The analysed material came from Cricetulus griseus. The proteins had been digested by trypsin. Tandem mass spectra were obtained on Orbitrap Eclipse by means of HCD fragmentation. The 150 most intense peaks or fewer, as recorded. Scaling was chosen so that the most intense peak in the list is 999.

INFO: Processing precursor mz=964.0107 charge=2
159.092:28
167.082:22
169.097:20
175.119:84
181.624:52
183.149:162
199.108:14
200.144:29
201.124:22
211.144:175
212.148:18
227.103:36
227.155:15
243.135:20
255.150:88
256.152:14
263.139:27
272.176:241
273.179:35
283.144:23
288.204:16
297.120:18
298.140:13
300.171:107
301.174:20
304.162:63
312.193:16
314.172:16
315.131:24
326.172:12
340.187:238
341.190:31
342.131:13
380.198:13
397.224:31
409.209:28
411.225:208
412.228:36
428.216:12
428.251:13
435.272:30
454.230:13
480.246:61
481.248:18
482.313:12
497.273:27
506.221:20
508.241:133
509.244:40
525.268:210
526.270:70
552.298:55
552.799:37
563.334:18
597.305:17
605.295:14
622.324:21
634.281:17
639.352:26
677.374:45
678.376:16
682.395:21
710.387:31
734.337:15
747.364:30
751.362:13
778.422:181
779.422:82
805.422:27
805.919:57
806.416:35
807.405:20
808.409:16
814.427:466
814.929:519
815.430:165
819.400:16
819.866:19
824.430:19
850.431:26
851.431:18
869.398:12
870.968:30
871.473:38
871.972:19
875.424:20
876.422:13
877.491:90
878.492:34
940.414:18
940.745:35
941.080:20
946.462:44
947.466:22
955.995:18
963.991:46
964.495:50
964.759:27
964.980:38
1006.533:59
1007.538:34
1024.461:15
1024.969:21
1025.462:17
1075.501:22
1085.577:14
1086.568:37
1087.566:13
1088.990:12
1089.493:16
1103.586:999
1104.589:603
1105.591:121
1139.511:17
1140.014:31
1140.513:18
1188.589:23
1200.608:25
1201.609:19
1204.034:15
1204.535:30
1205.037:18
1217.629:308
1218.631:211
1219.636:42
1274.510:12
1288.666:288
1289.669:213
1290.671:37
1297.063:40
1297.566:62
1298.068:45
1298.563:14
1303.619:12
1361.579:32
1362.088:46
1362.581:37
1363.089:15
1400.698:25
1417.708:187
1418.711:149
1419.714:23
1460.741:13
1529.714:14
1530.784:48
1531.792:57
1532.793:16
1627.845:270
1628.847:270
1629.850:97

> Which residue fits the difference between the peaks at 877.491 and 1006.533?
Here the gap is 129.042, a match for glutamate (E) with its residue mass of 129.043.

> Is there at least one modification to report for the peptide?
No, nothing to report.

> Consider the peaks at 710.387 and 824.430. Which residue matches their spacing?
Taking the difference yields 114.043, in agreement with asparagine (N), residue mass 114.043.

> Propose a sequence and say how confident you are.
WLPLEANPEVTNQFLR
Conf.: 99%

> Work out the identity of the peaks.
m/z 159.092: Imm-W
m/z 175.119: y1
m/z 183.149: int. LP-CO
m/z 199.108: int. PE-CO
m/z 201.124: int. VT
m/z 211.144: int. LP
m/z 212.148: int. LP isotope
m/z 227.103: int. PE
m/z 243.135: int. LE
m/z 272.176: a2
m/z 273.179: a2 isotope
m/z 288.204: y2
m/z 297.120: int. EAN-H2O
m/z 300.171: b2
m/z 301.174: b2 isotope
m/z 314.172: int. LEA
m/z 315.131: int. EAN
m/z 326.172: int. PEV
m/z 340.187: int. PLE
m/z 341.190: int. PLE isotope
m/z 397.224: b3
m/z 411.225: int. PLEA
m/z 412.228: int. PLEA isotope
m/z 428.216: int. LEAN
m/z 435.272: y3
m/z 525.268: int. PLEAN
m/z 526.270: int. PLEAN isotope
m/z 552.298: y9(2+)
m/z 552.799: y9(2+) isotope
m/z 563.334: y4
m/z 622.324: int. PLEANP
m/z 639.352: b5
m/z 677.374: y5
m/z 678.376: y5 isotope
m/z 682.395: a6
m/z 710.387: b6
m/z 778.422: y6
m/z 779.422: y6 isotope
m/z 805.422: y14-H2O(2+)
m/z 805.919: y14-NH3(2+)
m/z 806.416: y14-NH3(2+) isotope
m/z 807.405: b7-NH3
m/z 808.409: b7-NH3 isotope
m/z 814.427: y14(2+)
m/z 814.929: y14(2+) isotope
m/z 815.430: y14(2+) 2nd isotope
m/z 824.430: b7
m/z 870.968: y15(2+)
m/z 871.473: y15(2+) isotope
m/z 871.972: y15(2+) 2nd isotope
m/z 877.491: y7
m/z 878.492: y7 isotope
m/z 1006.533: y8
m/z 1007.538: y8 isotope
m/z 1085.577: y9-H2O
m/z 1086.568: y9-NH3
m/z 1087.566: y9-NH3 isotope
m/z 1103.586: y9
m/z 1104.589: y9 isotope
m/z 1105.591: y9 2nd isotope
m/z 1200.608: y10-NH3
m/z 1201.609: y10-NH3 isotope
m/z 1217.629: y10
m/z 1218.631: y10 isotope
m/z 1219.636: y10 2nd isotope
m/z 1288.666: y11
m/z 1289.669: y11 isotope
m/z 1290.671: y11 2nd isotope
m/z 1417.708: y12
m/z 1418.711: y12 isotope
m/z 1419.714: y12 2nd isotope
m/z 1530.784: y13
m/z 1531.792: y13 isotope
m/z 1532.793: y13 2nd isotope
m/z 1627.845: y14
m/z 1628.847: y14 isotope
m/z 1629.850: y14 2nd isotope

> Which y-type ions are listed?
y1, y2, y3, y4, y5, y6, y7, y8, y9, y10, y11, y12, y13, y14 and y15.

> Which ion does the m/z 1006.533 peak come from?
That's y8 at m/z 1006.533, in other words the last 8 residues (EVTNQFLR), charge 1+.